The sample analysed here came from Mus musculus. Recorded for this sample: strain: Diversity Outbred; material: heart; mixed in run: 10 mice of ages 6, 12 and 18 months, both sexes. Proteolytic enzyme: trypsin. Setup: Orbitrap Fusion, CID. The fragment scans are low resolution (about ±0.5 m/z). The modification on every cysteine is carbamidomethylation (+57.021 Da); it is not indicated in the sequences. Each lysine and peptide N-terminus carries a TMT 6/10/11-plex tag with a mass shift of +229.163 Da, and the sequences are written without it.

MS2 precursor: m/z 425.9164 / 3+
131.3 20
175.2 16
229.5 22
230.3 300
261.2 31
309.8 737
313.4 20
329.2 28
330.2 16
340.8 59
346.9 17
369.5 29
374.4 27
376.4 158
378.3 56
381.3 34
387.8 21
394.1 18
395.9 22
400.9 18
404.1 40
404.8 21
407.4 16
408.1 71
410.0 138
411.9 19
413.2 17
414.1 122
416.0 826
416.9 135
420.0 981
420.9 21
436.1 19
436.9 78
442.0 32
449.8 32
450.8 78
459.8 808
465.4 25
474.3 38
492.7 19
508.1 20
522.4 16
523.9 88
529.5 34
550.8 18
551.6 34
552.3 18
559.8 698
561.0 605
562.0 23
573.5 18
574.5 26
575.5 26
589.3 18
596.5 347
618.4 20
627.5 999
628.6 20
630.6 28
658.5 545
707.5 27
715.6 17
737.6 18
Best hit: VEAQENK (possible)
Marked peaks:
m/z 376.4: y1
m/z 374.4: y4^2+
m/z 410.0: y5^2+
m/z 474.3: y6^2+
m/z 450.8: b6^2+
m/z 420.0: parent-H2O^3+